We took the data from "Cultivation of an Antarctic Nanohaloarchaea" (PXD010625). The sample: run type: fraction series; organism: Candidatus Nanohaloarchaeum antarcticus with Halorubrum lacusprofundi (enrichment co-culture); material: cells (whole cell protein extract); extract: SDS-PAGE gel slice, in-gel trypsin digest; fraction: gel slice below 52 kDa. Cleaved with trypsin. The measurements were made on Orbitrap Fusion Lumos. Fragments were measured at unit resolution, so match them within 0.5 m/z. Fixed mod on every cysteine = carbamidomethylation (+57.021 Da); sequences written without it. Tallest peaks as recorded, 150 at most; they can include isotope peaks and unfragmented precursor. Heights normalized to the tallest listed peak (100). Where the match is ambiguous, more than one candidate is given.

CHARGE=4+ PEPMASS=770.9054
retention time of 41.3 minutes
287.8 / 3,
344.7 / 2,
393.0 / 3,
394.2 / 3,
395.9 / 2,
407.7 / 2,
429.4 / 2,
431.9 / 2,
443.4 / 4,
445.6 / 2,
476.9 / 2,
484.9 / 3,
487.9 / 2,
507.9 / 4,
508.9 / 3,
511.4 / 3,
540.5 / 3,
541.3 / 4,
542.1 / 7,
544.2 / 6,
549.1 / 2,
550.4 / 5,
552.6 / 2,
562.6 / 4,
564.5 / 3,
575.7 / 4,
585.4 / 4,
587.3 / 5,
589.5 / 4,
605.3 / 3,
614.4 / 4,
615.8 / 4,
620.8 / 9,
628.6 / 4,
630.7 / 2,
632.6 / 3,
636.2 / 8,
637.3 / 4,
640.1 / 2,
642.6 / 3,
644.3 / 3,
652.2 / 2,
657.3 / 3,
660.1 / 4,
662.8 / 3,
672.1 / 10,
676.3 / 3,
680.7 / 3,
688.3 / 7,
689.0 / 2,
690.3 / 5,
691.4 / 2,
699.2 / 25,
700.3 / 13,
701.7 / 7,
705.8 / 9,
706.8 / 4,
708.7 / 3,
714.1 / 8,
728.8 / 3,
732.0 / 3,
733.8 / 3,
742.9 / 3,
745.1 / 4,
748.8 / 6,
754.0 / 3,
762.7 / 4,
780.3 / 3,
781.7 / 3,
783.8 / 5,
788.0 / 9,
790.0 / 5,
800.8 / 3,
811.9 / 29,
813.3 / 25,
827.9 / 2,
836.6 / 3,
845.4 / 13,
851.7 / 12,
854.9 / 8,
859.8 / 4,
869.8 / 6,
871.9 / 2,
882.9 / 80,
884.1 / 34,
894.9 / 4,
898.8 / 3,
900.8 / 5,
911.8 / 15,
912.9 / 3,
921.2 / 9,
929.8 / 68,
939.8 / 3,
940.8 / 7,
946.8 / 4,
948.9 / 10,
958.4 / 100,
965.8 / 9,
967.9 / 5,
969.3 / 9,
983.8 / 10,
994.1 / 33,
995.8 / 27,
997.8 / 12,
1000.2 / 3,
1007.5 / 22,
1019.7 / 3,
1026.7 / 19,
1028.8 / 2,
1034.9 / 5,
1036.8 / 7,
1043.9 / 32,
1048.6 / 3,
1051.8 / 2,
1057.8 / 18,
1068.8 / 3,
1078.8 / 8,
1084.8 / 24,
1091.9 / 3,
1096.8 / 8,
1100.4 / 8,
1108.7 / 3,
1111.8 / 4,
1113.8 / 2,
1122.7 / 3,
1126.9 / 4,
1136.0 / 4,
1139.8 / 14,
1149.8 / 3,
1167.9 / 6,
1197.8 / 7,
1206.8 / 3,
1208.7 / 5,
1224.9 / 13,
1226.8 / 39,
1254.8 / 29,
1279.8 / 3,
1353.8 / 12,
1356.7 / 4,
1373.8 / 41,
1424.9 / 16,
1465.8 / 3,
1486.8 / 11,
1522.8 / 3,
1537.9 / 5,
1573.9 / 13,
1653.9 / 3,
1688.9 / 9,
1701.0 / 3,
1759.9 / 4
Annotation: 911.8 = y7; 1026.7 = y8; 1139.8 = y9; 1226.8 = y10; 1373.8 = y11; 1486.8 = y12; 1573.9 = y13; 1688.9 = y14; 845.4 = y14(2+); 1759.9 = y15; 1043.9 = y19(2+); 1100.4 = y20(2+); 585.4 = b5; 882.9 = b8; 995.8 = b9; 1096.8 = b10; 1167.9 = b11; 1224.9 = b12; 854.9 = b17(2+); 1078.8 = b10-H2O; 912.9 = y7 isotope
Peptide call: LAREDLIALTAGPADSLFSLDYLKDMNK
Est. probability: 99%
Modifications: none; Elemental formula: C137H222N34O44S; Precursor mass error: +0.8 ppm; Matched intensity: 29%; Cleavages seen: 15 of 27; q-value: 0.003